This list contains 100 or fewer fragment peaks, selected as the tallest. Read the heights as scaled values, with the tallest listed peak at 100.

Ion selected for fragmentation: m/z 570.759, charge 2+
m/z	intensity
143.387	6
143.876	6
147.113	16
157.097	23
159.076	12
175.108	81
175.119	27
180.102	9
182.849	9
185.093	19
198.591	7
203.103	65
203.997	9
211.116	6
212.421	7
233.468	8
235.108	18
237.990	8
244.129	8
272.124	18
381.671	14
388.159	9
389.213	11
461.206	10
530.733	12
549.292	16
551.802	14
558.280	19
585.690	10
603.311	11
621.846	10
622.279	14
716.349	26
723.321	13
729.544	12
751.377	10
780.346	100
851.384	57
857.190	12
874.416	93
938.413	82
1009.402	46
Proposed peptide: TTSAGTGGM[Oxidation]WR
Est. probability: 98%
Formula: C46H73N15O17S; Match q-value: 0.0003
Assigned peaks: int. SA at 159.076, a2 at 175.108, y1 at 175.119, b2-H2O at 185.093, b2 at 203.103, b3-H2O at 272.124, y7-H2O++ at 381.671, y5-CH4SO at 558.280, y5 at 622.279, y7-CH4SO at 716.349, y6 at 723.321, y7 at 780.346, y8 at 851.384, y9-CH4SO at 874.416, y9 at 938.413

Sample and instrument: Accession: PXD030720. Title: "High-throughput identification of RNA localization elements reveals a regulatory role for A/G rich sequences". The sample analysed here came from Mus musculus. The sample: material: RNA pull-down eluate from differentiated neuronal cell lysate; extract: desthiobiotinylated RNA affinity purification. Peptides were generated by digestion with trypsin. Spectrometer: Q Exactive HF. Fragment peaks have been charge-reduced to 1+ wherever their charge could be determined.